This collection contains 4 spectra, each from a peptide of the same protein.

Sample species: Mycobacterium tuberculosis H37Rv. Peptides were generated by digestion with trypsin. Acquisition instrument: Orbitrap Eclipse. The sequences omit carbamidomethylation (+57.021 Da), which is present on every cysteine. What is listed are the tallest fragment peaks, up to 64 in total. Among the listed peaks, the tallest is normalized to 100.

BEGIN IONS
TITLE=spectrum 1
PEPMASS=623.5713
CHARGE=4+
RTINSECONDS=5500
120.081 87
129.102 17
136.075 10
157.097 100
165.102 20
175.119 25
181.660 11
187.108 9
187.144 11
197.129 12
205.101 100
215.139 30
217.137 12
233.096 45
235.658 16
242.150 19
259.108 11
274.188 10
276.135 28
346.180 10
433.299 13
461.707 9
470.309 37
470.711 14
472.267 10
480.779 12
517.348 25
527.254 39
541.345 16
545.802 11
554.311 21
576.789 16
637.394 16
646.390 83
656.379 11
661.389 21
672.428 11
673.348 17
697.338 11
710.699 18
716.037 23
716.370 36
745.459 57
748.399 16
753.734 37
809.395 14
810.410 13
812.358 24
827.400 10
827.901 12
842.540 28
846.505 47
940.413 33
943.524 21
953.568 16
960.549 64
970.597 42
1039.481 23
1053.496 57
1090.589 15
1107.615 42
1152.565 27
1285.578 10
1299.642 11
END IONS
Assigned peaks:
imm F: 120.081
y1: 175.119
int(TI-CO): 187.144
int(TI-H2O): 197.129
a2: 205.101
int(TI): 215.139
b2: 233.096
int(IQ): 242.150
b3: 346.180
y8-NH3^2: 472.267
y8^2: 480.779
y4: 517.348
y9-NH3^2: 545.802
y9^2: 554.311
y5: 646.390
y18^3: 673.348
y19^3: 716.037
y19^3 iso1: 716.370
y6: 745.459
y20^3: 753.734
y7: 846.505
y8-NH3: 943.524
y8: 960.549
y9-NH3: 1090.589
y9: 1107.615
b12: 1285.578
Peptide call: TMIQARPEDAGDVFNTVETIKR
Conf.: confident, 99%

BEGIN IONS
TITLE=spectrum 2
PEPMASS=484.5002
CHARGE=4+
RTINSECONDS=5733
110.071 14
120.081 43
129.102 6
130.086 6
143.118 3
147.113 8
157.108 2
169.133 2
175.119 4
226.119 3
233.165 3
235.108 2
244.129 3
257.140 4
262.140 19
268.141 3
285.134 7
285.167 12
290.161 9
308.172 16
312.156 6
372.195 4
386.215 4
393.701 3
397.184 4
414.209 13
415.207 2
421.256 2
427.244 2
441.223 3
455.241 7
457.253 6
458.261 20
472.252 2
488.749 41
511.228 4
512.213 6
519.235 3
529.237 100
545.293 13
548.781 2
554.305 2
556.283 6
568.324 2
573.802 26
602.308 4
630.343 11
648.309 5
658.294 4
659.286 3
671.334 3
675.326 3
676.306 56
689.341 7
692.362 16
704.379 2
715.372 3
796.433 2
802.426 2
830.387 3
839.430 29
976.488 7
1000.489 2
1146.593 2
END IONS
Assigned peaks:
imm H: 110.071
imm F: 120.081
y1-H2O: 129.102
y1-NH3: 130.086
y1: 147.113
int(FS): 235.108
y2-H2O: 244.129
int(HF-CO): 257.140
y2: 262.140
b2-NH3: 268.141
int(HF): 285.134
b2: 285.167
int(GIH): 308.172
int(PVD): 312.156
a3: 386.215
b3-NH3: 397.184
b3: 414.209
int(IGIH): 421.256
int(GIHF): 455.241
y4: 458.261
y8^2: 488.749
b4-H2O: 511.228
b4-NH3: 512.213
int(HFFS): 519.235
b4: 529.237
y5: 545.293
b9^2: 548.781
y10^2: 573.802
y11^2: 630.343
a5: 648.309
b5-H2O: 658.294
b5: 676.306
y6: 692.362
y7: 839.430
y8: 976.488
y10: 1146.593
Peptide call: RQEDFIGIHFFSPVDK
Conf.: confident, 99%

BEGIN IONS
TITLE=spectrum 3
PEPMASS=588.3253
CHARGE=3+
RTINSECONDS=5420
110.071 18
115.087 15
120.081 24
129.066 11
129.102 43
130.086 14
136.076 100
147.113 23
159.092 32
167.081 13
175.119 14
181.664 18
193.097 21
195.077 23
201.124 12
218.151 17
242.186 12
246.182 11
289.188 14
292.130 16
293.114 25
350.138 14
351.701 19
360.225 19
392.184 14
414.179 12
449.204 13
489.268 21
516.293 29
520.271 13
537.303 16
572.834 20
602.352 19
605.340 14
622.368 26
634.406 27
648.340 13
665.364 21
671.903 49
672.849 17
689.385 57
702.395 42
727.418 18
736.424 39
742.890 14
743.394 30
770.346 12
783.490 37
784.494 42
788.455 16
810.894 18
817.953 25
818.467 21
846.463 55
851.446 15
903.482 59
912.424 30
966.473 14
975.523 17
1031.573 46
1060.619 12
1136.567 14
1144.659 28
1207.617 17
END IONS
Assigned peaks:
b2: 129.066
y1-H2O: 129.102
y1-NH3: 130.086
imm Y: 136.076
y1: 147.113
y2-NH3: 201.124
y2: 218.151
int(LK): 242.186
y3: 289.188
b3: 292.130
int(YE): 293.114
int(GYE): 350.138
y4: 360.225
int(YEV): 392.184
int(GYEV): 449.204
y5: 489.268
y10^2: 516.293
y11^2: 572.834
y6: 602.352
y12^2: 622.368
y13^2: 671.903
y7: 689.385
y14-H2O^2: 727.418
y14^2: 736.424
y8: 788.455
y15^2: 817.953
y16^2: 846.463
y9: 903.482
b9: 975.523
y10: 1031.573
y11: 1144.659
Peptide call: AGYEVVLKDVSLEAAAK
Conf.: confident, 99%
Further peaks fit a co-eluting peptide: AAFEHAGLDWQQYVK (3+), giving y2 246.182, y4 537.303, y5 665.364, y6 851.446, b9 912.424, y7 966.473, y10 1207.617

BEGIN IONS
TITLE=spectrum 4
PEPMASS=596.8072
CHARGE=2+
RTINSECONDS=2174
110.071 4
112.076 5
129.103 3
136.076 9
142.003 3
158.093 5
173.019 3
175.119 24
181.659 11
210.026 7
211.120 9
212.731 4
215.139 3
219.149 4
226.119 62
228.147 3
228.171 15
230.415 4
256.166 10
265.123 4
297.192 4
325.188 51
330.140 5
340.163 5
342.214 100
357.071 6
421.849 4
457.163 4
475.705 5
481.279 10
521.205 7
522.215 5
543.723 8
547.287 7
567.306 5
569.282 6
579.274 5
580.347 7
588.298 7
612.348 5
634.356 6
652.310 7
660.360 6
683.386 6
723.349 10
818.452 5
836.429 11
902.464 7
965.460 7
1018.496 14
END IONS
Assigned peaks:
imm Y: 136.076
y1-NH3: 158.093
y1: 175.119
b2-NH3: 211.120
b2: 228.147
int(LAA): 256.166
y3-NH3: 330.140
b3-NH3: 340.163
prec-NH3^2: 588.298
b6: 612.348
y6: 652.310
b7: 683.386
y7: 723.349
y8: 836.429
y9: 965.460
b10: 1018.496
Peptide call: ARELAAAYGDR
Conf.: confident, 99%

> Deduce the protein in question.
Probable fatty oxidation protein FadB (fadB, O53872).

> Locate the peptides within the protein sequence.
TMIQARPEDAGDVFNTVETIKR (72-93), AGYEVVLKDVSLEAAAK (347-363), RQEDFIGIHFFSPVDK (454-469), ARELAAAYGDR (701-711).

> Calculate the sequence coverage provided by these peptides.
A total of 66 of 720 residues (9%).